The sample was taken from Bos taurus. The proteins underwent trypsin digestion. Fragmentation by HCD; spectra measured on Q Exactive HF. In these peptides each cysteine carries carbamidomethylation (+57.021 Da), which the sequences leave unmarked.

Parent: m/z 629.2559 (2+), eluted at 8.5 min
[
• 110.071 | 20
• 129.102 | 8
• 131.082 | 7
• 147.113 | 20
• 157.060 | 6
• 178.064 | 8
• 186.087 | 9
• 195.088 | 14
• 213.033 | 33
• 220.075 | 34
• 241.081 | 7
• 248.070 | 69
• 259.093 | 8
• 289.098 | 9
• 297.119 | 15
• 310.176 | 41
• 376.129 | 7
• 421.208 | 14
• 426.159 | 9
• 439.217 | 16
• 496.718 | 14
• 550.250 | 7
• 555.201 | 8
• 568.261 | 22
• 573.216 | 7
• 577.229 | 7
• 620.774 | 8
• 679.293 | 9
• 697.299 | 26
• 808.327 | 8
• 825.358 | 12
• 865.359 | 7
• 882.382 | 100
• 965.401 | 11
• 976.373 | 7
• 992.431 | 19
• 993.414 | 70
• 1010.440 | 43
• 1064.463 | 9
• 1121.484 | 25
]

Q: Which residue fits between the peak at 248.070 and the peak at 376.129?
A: Gap: 128.059 | Match: glutamine (Q) | Residue mass: 128.059

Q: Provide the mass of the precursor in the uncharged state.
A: With 1.00728 as the proton mass, (m/z − 1.00728) × 2 = 1256.497 Da.

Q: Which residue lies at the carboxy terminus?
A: K = lysine.

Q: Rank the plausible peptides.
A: {"SCQGQEEEYK": "99%"}

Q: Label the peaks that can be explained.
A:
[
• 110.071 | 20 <?>
• 129.102 | 8 <y1-H2O>
• 131.082 | 7 <?>
• 147.113 | 20 <y1>
• 157.060 | 6 <?>
• 178.064 | 8 <?>
• 186.087 | 9 <int. QG>
• 195.088 | 14 <?>
• 213.033 | 33 <?>
• 220.075 | 34 <a2>
• 241.081 | 7 <int. EE-H2O>
• 248.070 | 69 <b2>
• 259.093 | 8 <int. EE>
• 289.098 | 9 <int. CQ>
• 297.119 | 15 <?>
• 310.176 | 41 <y2>
• 376.129 | 7 <b3>
• 421.208 | 14 <y3-H2O>
• 426.159 | 9 <?>
• 439.217 | 16 <y3>
• 496.718 | 14 <y8-H2O++>
• 550.250 | 7 <y4-H2O>
• 555.201 | 8 <?>
• 568.261 | 22 <y4>
• 573.216 | 7 <?>
• 577.229 | 7 <y9-NH3++>
• 620.774 | 8 <?>
• 679.293 | 9 <y5-H2O>
• 697.299 | 26 <y5>
• 808.327 | 8 <y6-NH3>
• 825.358 | 12 <y6>
• 865.359 | 7 <y7-NH3>
• 882.382 | 100 <y7>
• 965.401 | 11 <?>
• 976.373 | 7 <?>
• 992.431 | 19 <y8-H2O>
• 993.414 | 70 <y8-NH3>
• 1010.440 | 43 <y8>
• 1064.463 | 9 <?>
• 1121.484 | 25 <?>
]

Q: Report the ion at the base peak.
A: The signal at m/z 882.382 is annotated y7: the last 7 residues (GQEEEYK), charge 1+.

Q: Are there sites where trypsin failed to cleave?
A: No.